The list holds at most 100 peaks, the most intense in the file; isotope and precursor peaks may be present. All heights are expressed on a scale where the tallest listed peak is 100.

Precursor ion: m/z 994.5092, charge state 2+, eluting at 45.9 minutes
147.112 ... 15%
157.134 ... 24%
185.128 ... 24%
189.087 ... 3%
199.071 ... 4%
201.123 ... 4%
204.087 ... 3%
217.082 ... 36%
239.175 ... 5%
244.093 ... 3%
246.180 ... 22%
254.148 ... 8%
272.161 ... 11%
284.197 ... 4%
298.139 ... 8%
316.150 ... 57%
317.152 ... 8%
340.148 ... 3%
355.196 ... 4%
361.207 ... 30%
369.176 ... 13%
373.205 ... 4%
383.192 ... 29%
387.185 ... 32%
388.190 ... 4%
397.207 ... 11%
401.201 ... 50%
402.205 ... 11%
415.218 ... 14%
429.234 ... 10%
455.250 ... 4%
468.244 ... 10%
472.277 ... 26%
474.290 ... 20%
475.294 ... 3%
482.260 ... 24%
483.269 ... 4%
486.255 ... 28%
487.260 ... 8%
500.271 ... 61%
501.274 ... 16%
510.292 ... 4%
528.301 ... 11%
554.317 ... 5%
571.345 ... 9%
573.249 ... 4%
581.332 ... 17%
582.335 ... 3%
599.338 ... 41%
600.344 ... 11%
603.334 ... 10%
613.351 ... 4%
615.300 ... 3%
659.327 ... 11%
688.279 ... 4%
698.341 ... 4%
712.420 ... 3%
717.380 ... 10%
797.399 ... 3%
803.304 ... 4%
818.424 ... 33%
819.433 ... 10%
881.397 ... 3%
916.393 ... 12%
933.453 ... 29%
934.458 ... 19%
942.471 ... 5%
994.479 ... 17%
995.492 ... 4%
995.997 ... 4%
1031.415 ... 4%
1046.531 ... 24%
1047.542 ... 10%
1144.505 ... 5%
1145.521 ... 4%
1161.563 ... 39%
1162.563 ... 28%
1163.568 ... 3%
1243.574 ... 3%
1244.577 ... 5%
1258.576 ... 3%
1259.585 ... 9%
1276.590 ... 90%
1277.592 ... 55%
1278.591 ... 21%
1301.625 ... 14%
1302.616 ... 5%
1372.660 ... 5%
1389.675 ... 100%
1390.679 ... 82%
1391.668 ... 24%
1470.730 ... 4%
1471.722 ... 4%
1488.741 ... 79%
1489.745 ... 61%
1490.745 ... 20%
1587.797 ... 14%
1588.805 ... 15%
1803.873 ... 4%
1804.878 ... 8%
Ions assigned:
147.112,y_1
157.134,a_2
185.128,b_2
189.087,SE-28 internal
199.071,SE-18 internal
201.123,IS internal
217.082,SE internal
244.093,NE internal
246.180,y_2
254.148,b_3-18
272.161,b_3
298.139,SEV-18 internal
316.150,SEV internal
317.152,SEV internal M+1
361.207,y_3
373.205,a_4
383.192,b_4-18
401.201,b_4
402.205,b_4 M+1
415.218,SEVV internal
429.234,ISEV internal
472.277,a_5
474.290,y_4
475.294,y_4 M+1
482.260,b_5-18
500.271,b_5
501.274,b_5 M+1
571.345,a_6
581.332,b_6-18
582.335,b_6-18 M+1
599.338,b_6
600.344,b_6 M+1
603.334,y_5
712.420,b_7
717.380,y_6
818.424,y_7
819.433,y_7 M+1
933.453,y_8
934.458,y_8 M+1
942.471,b_9
1046.531,y_9
1047.542,y_9 M+1
1161.563,y_10
1162.563,y_10 M+1
1163.568,y_10 M+2
1258.576,y_11-18
1276.590,y_11
1277.592,y_11 M+1
1278.591,y_11 M+2
1372.660,y_12-17
1389.675,y_12
1390.679,y_12 M+1
1470.730,y_13-18
1471.722,y_13-17
1488.741,y_13
1489.745,y_13 M+1
1490.745,y_13 M+2
1587.797,y_14
1588.805,y_14 M+1
1803.873,y_16
1804.878,y_16 M+1
Putative IDs: {"AISEVVLDDLDTNEIDVK": "very strong"}
Modifications: none; Molecular formula: C85H142N20O34; Mass error: +2.1 ppm; Bond coverage: 16 of 17; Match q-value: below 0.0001; Protein: Aspartate aminotransferase (NEZAVI_LOCUS13011, A0A9P0HL47); Species: Nezara viridula; Observed mass: 1987.004 Da; Residues the ladder does not order: A1-I2

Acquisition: This sample is of Nezara viridula origin. Sample details: material: salivary glands; sex and stage: mature female; extract: soluble protein extract, trypsin digest. The proteins were cleaved with trypsin. Run on Q Exactive Plus.